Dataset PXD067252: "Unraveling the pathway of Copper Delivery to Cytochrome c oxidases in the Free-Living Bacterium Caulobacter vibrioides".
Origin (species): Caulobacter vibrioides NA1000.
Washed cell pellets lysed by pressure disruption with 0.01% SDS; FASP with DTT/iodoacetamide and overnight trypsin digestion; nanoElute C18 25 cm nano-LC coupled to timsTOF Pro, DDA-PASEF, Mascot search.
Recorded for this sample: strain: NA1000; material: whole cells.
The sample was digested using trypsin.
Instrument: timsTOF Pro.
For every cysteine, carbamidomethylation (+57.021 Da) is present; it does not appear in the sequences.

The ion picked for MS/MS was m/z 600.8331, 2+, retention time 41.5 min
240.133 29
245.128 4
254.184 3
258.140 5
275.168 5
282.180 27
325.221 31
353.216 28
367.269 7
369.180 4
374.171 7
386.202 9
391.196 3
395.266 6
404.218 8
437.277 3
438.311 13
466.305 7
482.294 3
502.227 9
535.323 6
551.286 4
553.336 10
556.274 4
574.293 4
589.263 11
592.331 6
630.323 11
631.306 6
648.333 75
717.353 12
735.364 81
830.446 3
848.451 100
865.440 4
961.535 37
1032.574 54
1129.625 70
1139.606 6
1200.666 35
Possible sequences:
1. APAILSPFEQK | 99%
Calculated mass: 1199.6550 Da
Precursor error: -2.8 ppm
Explained intensity: 94%
Cleavages seen: 9 of 10
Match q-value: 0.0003
Protein match: NAD-specific glutamate dehydrogenase GdhZ (gdhZ, A0A0H3C571)
Species: Caulobacter vibrioides
Measured neutral mass: 1199.652 Da
Peak identities: 240.133 = b3+; 245.128 = PF internal; 258.140 = y2-NH3+; 275.168 = y2+; 282.180 = PAI internal; 325.221 = a4+; 353.216 = b4+; 374.171 = PFE internal; 386.202 = y3-H2O+; 395.266 = PAIL internal; 404.218 = y3+; 438.311 = a5+; 466.305 = b5+; 482.294 = PAILS internal; 502.227 = PFEQ internal; 535.323 = b6-H2O+; 551.286 = y4+; 553.336 = b6+; 592.331 = p-NH3++; 630.323 = y5-H2O+; 631.306 = y5-NH3+; 648.333 = y5+; 717.353 = y6-H2O+; 735.364 = y6+; 830.446 = y7-H2O+; 848.451 = y7+; 961.535 = y8+; 1032.574 = y9+; 1129.625 = y10+; 1200.666 = p+